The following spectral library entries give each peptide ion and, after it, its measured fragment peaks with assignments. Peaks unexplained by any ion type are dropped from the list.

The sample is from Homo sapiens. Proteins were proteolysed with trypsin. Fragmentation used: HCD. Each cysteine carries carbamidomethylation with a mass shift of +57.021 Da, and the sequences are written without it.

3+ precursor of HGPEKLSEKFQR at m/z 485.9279
101.071 6 Q immonium
102.055 26 E immonium
110.071 100 H immonium
120.081 6 F immonium
127.087 5 int GP-CO
155.081 4 int GP
167.092 6 a2
175.118 16 y1
195.088 25 b2
230.148 4 int EK-CO
240.133 15 int EK-H2O
258.143 6 int EK
284.121 10 int GPE
303.174 3 y2
322.678 6 b6-H2O^2+
397.711 7 y6^2+
412.218 4 int GPEK
421.180 5 b4
450.242 25 y3
479.914 5 parent-H2O^3+
549.277 13 b5
578.339 18 y4
632.334 5 b11-H2O^2+
644.340 4 b6-H2O
659.856 19 y11^2+
707.380 15 y5
794.409 41 y6
860.419 10 b8-H2O
907.485 16 y7
1035.588 4 y8
Conf.: 0.99